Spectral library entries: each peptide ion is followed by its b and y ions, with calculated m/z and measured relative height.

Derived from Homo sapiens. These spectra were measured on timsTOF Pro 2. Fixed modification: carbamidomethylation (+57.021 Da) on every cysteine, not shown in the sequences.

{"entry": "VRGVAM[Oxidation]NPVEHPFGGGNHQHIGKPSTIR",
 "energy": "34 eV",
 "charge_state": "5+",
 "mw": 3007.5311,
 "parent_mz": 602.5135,
 "peaks": [[313.198, 329, "b3"], [436.272, 250, "y8^2+"], [476.283, 806, "y4"], [483.304, 999, "b5"], [504.801, 738, "y9^2+"], [573.336, 931, "y5"], [603.806, 397, "b11^2+"], [754.377, 601, "b14^2+"], [758.452, 874, "y7"], [871.536, 726, "y8"], [940.503, 250, "b9"], [1008.595, 284, "y9"], [1136.653, 397, "y10"]]}

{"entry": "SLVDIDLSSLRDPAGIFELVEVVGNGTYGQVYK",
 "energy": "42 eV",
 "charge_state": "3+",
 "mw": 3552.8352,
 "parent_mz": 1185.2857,
 "peaks": [[310.176, 423, "y2"], [643.330, 371, "b6"], [757.388, 897, "y6"], [915.457, 154, "y8"], [1071.078, 371, "b20^2+"], [1086.521, 128, "y10"], [1135.599, 589, "b21^2+"], [1185.134, 154, "b22^2+"], [1185.590, 819, "y11"], [1234.668, 563, "b23^2+"], [1284.658, 282, "y12"], [1399.234, 999, "b27^2+"], [1413.701, 179, "y13"], [1480.766, 141, "b28^2+"], [1573.306, 269, "b30^2+"], [1652.885, 282, "b16"]]}

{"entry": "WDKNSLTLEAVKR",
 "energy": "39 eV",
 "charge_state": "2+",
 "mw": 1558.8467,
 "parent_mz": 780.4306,
 "peaks": [[302.114, 612, "b2"], [303.214, 937, "y2"], [402.282, 824, "y3"], [430.208, 437, "b3"], [473.319, 487, "y4"], [544.251, 512, "b4"], [602.362, 699, "y5"], [631.283, 999, "b5"], [715.446, 300, "y6"], [744.367, 587, "b6"], [816.494, 899, "y7"], [929.578, 362, "y8"], [1016.610, 350, "y9"], [1087.542, 125, "b9"], [1130.653, 262, "y10"], [1158.579, 337, "b10"], [1258.748, 312, "y11"], [1385.742, 125, "b12"]]}

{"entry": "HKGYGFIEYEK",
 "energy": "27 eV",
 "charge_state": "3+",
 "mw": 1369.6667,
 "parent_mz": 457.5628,
 "peaks": [[276.155, 338, "y2"], [439.219, 633, "y3"], [486.246, 141, "b4"], [543.267, 141, "b5"], [568.261, 816, "y4"], [681.345, 985, "y5"], [690.336, 999, "b6"], [803.420, 591, "b7"], [1095.526, 310, "b9"]]}

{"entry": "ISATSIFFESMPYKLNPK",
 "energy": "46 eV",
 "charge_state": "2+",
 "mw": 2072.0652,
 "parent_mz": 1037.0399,
 "peaks": [[201.123, 377, "b2"], [244.166, 816, "y2"], [272.160, 438, "b3"], [358.208, 449, "y3"], [373.208, 398, "b4"], [460.240, 428, "b5"], [471.293, 673, "y4"], [573.324, 112, "b6"], [599.388, 520, "y5"], [720.393, 591, "b7"], [762.451, 112, "y6"], [859.504, 999, "y7"], [867.461, 560, "b8"], [990.544, 398, "y8"], [996.504, 520, "b9"], [1077.576, 235, "y9"], [1083.536, 112, "b10"], [1206.619, 398, "y10"], [1353.687, 520, "y11"], [1500.755, 612, "y12"], [1602.787, 102, "b14"], [1613.840, 102, "y13"]]}

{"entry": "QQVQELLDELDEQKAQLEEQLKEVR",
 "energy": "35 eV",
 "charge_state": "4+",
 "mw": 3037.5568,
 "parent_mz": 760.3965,
 "peaks": [[274.187, 600, "y2"], [356.193, 999, "b3"], [451.259, 362, "y7^2+"], [484.251, 312, "b4"], [531.325, 774, "y4"], [613.294, 786, "b5"], [636.351, 475, "y10^2+"], [644.409, 500, "y5"], [671.870, 712, "y11^2+"], [726.378, 475, "b6"], [735.917, 500, "y12^2+"], [799.947, 624, "y13^2+"], [901.510, 537, "y7"], [921.981, 824, "y15^2+"], [954.489, 549, "b8"], [1030.553, 200, "y8"], [1043.045, 562, "y17^2+"], [1069.534, 137, "b18^2+"], [1100.558, 574, "y18^2+"], [1157.100, 300, "y19^2+"], [1213.642, 325, "y20^2+"], [1271.695, 125, "y10"], [1342.733, 250, "y11"]]}

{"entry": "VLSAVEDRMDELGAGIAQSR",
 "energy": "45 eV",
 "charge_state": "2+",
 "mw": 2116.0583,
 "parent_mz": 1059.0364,
 "peaks": [[631.352, 128, "y6"], [872.495, 999, "y9"], [1001.537, 139, "y10"], [1116.535, 151, "b10"], [1116.564, 139, "y11"]]}